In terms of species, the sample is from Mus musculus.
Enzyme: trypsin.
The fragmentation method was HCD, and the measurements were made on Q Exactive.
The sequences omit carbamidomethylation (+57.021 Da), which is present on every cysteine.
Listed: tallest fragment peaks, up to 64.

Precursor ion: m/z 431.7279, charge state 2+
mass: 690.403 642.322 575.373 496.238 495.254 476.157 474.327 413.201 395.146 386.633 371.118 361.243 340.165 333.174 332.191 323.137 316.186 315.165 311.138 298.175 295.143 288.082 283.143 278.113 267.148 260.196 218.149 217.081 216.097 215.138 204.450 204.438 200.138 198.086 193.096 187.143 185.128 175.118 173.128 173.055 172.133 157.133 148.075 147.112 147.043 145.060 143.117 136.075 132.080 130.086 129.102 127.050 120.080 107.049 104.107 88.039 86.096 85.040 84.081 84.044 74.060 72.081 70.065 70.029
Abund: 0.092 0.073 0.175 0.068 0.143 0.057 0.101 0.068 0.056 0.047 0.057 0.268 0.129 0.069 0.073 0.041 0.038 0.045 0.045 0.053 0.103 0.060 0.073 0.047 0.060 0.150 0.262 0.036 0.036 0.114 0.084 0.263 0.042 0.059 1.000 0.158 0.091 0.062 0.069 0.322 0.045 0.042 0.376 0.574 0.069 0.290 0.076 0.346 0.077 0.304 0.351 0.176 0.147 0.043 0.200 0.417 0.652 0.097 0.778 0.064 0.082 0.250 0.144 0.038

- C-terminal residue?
  The residue is lysine (K).

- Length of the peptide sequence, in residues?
  Peptide length = 8 residues.

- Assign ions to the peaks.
  147.112 y1, 260.196 y2, 361.243 y3, 474.327 y4, 575.373 y5, 690.403 y6, 173.055 b2, 288.082 b3, 129.102 y1-H2O, 130.086 y1-NH3, 371.118 b4-H2O, 88.039 a1, 145.060 a2, 298.175 internal-TIT-H2O, 316.186 internal-TIT, 74.060 T immonium, 84.081 K-NH3 immonium, 86.096 L/I immonium

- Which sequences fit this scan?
  N(deam)GDTITIK
ID confidence: high